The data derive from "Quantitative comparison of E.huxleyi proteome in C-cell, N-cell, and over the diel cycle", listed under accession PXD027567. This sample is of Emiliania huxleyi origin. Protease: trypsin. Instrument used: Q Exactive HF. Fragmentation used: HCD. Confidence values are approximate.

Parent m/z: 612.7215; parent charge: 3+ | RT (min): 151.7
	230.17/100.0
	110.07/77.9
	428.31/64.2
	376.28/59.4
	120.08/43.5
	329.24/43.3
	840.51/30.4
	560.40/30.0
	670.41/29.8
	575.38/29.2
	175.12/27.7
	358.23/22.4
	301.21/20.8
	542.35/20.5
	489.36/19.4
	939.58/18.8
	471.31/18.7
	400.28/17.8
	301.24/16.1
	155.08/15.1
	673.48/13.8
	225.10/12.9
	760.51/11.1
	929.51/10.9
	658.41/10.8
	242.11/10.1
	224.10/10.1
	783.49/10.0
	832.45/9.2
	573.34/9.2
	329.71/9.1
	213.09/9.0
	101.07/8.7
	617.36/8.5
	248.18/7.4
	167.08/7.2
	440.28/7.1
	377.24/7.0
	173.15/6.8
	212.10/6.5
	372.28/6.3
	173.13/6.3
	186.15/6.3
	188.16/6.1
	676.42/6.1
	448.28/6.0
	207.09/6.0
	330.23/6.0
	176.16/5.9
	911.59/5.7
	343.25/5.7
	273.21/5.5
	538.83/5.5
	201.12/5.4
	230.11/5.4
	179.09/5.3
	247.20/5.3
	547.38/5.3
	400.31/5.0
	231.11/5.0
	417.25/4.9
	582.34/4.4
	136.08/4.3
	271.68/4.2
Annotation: 101.07 [imm. Q], 110.07 [imm. H], 230.17 [intact tag], 330.23 [a1], 358.23 [b1], 376.28 [y1], 440.28 [y6-18^2], 471.31 [b2], 489.36 [y2], 538.83 [b8^2], 542.35 [b3], 560.40 [y3], 573.34 [b9-18^2], 582.34 [b9^2], 670.41 [b4], 673.48 [y4], 760.51 [y5], 783.49 [b5], 840.51 [b6], 911.59 [a7], 939.58 [b7]
Proposed sequence: [TMT6plex]-QLAQLGVHSIAIK[TMT6plex] 99%
Elemental formula: C78[13C]8H148N20[15N]2O21
Mass error: +1.5 ppm
Explained intensity: 50%
Bonds covered: 12 of 12
Likely also present: [TMT6plex]-VVFTQTPGSATVLER, charge 3, m/z 612.01; its peaks: 175.12 [y1], 417.25 [y3], 428.31 [b2], 575.38 [b3], 617.36 [y5], 676.42 [b4], 832.45 [y8], 929.51 [y9]